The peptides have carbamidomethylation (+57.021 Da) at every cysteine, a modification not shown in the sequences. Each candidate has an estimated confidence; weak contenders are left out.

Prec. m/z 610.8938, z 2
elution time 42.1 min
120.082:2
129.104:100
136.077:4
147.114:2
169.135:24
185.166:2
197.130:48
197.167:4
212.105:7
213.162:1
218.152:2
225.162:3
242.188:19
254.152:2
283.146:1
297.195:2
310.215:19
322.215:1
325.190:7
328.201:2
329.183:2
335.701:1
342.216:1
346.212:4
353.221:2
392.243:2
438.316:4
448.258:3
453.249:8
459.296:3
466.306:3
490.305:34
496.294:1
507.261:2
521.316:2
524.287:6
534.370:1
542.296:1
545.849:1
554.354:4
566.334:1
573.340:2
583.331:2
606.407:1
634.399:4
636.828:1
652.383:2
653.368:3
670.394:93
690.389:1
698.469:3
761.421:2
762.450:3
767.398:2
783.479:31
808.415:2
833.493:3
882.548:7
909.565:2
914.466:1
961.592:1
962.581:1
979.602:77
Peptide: LKPVIPNIQAK (0.99)
PTMs: none
Formula: C57H101N15O14
Monoisotopic mass: 1219.7652 Da
Precursor mass error: +6.4 ppm
Matched intensity: 90%
Bond coverage: 10 of 10
Protein match: Protocadherin beta-11 (PCDHB11, Q9Y5F2)
Residues: 767-777
Protein's organism: Homo sapiens
Order not shown by the fragments: none
Interpreted peaks:
  147.114 y1
  218.152 y2
  346.212 y3
  459.296 y4
  573.340 y5
  670.394 y6
  335.701 y6²⁺
  783.479 y7
  392.243 y7²⁺
  882.548 y8
  979.602 y9
  490.305 y9²⁺
  554.354 y10²⁺
  242.188 b2
  438.316 b4
  129.104 y1-H2O
  328.201 y3-H2O
  329.183 y3-NH3
  653.368 y6-NH3
  962.581 y9-NH3
  225.162 b2-NH3
  322.215 b3-NH3
  534.370 b5-NH3
  169.135 int(PV-CO)
  185.166 int(VI-CO)
  197.130 int(PV)
  212.105 int(PN)
  213.162 int(VI)
  310.215 int(PVI)
  325.190 int(IPN)
  453.249 int(PNIQ)
  521.316 int(PVIPN)
  524.287 int(PNIQA)
  634.399 int(PVIPNI)

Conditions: Species sampled: Homo sapiens. Fragmentation was done with HCD.